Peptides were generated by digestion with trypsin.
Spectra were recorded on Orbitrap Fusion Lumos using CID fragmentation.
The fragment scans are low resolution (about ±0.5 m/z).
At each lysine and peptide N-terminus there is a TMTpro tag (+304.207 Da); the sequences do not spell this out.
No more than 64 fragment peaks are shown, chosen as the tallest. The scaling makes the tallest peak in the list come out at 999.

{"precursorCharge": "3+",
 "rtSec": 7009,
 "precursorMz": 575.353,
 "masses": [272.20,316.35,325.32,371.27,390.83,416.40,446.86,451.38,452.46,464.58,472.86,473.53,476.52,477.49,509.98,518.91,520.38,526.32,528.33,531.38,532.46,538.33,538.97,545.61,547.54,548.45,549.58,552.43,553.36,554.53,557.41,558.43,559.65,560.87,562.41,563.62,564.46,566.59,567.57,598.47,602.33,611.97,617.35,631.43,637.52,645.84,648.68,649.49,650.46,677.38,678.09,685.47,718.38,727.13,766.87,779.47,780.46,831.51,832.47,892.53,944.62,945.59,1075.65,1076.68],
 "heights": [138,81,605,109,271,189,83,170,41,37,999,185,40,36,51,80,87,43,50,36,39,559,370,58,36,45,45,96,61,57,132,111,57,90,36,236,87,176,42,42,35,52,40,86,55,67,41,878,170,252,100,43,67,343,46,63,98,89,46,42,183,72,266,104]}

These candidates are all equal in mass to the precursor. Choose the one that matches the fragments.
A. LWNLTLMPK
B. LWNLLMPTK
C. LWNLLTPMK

(B)
b and y ions matched in the spectrum: 6 for A, 12 for B and 8 for C.

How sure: confident, 99%
Peaks accounted for: y3^2 325.32 | y4^2 390.83 | b4^2 416.40 | y1 451.38 | y1 isotope 452.46 | b5^2 472.86 | b6^2 538.33 | y2 552.43 | y7^2 560.87 | y3-18 631.43 | b8^2 637.52 | y3 649.49 | y3 isotope 650.46 | b3 718.38 | y4 780.46 | b4 831.51 | b4 isotope 832.47 | b5 944.62 | b5 isotope 945.59 | b6 1075.65 | b6 isotope 1076.68